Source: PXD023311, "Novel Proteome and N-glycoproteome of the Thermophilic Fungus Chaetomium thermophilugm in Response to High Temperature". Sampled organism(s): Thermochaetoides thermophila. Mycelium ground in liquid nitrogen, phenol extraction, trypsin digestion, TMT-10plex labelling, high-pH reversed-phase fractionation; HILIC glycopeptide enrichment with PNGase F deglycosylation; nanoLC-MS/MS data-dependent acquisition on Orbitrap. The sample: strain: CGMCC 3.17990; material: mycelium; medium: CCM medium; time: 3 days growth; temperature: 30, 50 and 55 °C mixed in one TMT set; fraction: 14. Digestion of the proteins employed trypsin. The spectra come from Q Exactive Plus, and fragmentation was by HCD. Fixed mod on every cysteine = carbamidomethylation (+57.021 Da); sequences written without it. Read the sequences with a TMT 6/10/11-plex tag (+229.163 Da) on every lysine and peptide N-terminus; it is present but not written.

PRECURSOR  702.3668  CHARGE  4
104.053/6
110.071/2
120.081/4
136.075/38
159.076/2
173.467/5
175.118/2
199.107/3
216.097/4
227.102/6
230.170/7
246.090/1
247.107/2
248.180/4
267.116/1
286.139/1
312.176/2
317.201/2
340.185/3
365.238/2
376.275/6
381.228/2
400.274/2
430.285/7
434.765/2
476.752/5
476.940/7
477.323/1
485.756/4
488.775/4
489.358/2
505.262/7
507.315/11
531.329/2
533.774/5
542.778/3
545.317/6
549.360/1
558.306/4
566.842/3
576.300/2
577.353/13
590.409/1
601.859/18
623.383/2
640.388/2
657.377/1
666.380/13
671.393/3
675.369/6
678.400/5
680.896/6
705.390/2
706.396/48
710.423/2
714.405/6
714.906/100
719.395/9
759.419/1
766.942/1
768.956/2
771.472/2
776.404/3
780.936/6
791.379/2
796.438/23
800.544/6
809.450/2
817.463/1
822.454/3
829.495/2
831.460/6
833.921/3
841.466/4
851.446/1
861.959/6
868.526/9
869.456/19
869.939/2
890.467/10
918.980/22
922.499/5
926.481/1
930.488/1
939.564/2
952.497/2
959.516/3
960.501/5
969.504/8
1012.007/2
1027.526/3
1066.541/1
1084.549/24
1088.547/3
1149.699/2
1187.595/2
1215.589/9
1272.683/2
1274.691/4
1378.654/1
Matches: {"SLFEYTGGMYPELITRPDMK": "99%"}
Modified residues: only the fixed ones; Calculated mass: 2805.4487 Da; Matched intensity: 74%; Bond coverage: 17 of 19
Peaks accounted for: Imm-M (104.05), Imm-F (120.08), Imm-Y (136.08), internal TG (159.08), internal PE-CO (199.11), internal TGG (216.10), internal PE (227.10), intact tag (230.17), internal GGM (246.09), b_1 (317.20), internal PEL (340.19), y_1 (376.28), b_2 (430.29), y_10+++ (476.94), y_6++ (488.78), y_2 (507.32), y_7++ (545.32), a_3 (549.36), b_3 (577.35), y_8++ (601.86), y_9-H2O++ (657.38), y_9++ (666.38), a_4 (678.40), b_4 (706.40), internal PELITR (710.42), y_10++ (714.91), y_4 (719.40), y_11++ (796.44), a_5 (841.47), b_5-H2O (851.45), y_12++ (861.96), b_5 (869.46), y_13++ (890.47), y_14++ (918.98), b_6-H2O (952.50), y_6-NH3 (959.52), y_15-H2O++ (960.50), y_15++ (969.50), b_7 (1027.53), b_8-H2O (1066.54), b_8 (1084.55), a_9 (1187.60), b_9 (1215.59), b_10 (1378.65)